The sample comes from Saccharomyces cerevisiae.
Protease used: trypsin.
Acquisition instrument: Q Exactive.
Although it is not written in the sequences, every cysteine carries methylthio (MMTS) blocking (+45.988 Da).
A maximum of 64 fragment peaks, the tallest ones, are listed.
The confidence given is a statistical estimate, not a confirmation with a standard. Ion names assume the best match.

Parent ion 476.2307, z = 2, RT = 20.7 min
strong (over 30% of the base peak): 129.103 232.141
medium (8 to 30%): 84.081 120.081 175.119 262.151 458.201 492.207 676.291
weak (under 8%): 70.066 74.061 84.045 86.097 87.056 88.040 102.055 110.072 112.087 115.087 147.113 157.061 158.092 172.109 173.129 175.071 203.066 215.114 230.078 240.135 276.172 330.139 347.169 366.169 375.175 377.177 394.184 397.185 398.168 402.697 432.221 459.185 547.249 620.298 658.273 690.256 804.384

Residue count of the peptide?
The peptide is 7 residues long.

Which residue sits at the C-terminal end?
Arginine (R)

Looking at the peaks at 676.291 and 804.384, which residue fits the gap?
gap=128.093; residue=lysine (K); residue mass=128.095

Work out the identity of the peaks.
175.119 y1
432.221 y3
547.249 y4
676.291 y5
804.384 y6
402.697 y6^2
276.172 b2
158.092 y1-NH3
330.139 y5-NH3^2
394.184 y6-NH3^2
84.045 E-H2O immonium
84.081 K-NH3 immonium
88.040 D immonium
102.055 E immonium
112.087 R-NH3 immonium
120.081 F immonium

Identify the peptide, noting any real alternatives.
FKEDQER
Certainty: 99%